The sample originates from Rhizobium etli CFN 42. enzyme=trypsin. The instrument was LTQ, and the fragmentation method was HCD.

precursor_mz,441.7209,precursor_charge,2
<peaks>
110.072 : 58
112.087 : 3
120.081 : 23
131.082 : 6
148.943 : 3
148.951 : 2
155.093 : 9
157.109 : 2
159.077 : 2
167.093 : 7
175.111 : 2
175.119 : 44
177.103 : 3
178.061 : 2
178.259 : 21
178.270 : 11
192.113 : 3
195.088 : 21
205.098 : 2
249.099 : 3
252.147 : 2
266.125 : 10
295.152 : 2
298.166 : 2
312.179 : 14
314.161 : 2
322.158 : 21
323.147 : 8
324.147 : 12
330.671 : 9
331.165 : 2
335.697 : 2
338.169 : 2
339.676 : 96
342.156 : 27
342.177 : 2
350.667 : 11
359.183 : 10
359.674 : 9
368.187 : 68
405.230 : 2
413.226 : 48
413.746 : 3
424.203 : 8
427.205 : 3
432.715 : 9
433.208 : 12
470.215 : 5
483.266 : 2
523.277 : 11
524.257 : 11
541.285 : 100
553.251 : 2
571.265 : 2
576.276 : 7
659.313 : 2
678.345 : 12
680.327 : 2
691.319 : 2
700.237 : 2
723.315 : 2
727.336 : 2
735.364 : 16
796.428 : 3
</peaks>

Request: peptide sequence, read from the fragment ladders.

Charge 2+ and m/z 441.7209 put the neutral mass of the precursor at 881.427 Da.

y series from the C-terminal end, starting value H2O + H+ (19.018):
y1 175.119: +156.101 = R
y2 312.179: +137.060 = H
y3 413.226: +101.047 = T
y4 541.285: +128.059 = Q
y5 678.345: +137.060 = H
y6 735.364: +57.019 = G
What remains between the final y ion and the whole peptide (MH+)? 147.07 = F

b ions: N-terminus first, starting mass one proton (1.007):
b2 205.098: +204.091 = maybe F + G; order not shown
b3 342.156: +137.058 = H
b4 470.215: +128.059 = Q
b5 571.265: +101.050 = T
From the end of the b ladder to the whole peptide (MH+, less water): 293.16 = maybe H + R; order not shown

The spectrum is assigned to FGHQTHR, calculated mass 881.426 Da.

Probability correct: 99%
Annotation: 175.119 [y1], 312.179 [y2], 413.226 [y3], 541.285 [y4], 678.345 [y5], 339.676 [y5^2], 735.364 [y6], 368.187 [y6^2], 205.098 [b2], 342.156 [b3], 470.215 [b4], 571.265 [b5], 157.109 [y1-18], 295.152 [y2-17], 523.277 [y4-18], 524.257 [y4-17], 330.671 [y5-18^2], 331.165 [y5-17^2], 359.183 [y6-18^2], 359.674 [y6-17^2], 324.147 [b3-18], 553.251 [b5-18], 177.103 [a2], 314.161 [a3], 432.715 [prec-18^2], 433.208 [prec-17^2], 167.093 [int(GH-28)], 195.088 [int(GH)], 266.125 [int(HQ)], 323.147 [int(GHQ)], 110.072 [imm(H)], 112.087 [imm(R-17)], 120.081 [imm(F)]